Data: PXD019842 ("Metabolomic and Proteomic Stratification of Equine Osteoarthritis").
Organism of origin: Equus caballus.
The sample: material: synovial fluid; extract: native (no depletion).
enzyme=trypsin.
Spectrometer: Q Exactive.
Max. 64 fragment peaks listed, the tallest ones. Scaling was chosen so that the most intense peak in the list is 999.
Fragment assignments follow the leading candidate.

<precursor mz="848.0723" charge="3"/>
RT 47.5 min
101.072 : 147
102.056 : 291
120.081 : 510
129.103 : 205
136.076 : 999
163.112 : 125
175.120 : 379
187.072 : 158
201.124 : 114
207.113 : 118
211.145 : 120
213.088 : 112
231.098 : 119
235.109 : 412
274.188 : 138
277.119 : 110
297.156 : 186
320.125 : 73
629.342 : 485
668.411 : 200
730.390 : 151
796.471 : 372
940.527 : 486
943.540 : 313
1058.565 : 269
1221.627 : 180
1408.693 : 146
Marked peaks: 175.120 y1 | 274.188 y2 | 668.411 y6 | 796.471 y7 | 943.540 y8 | 1058.565 y9 | 1221.627 y10 | 187.072 GE internal | 277.119 FE internal | 101.072 Imm-Q | 102.056 Imm-E | 120.081 Imm-F | 136.076 Imm-Y
Plausible peptides:
#1 KNC[Carbamidomethyl]DLFEEVGEYDFQN[Ammonia-loss]ALIVR (0.35)
#2 another sequence or form (0.65)
Measured neutral mass: 2541.195 Da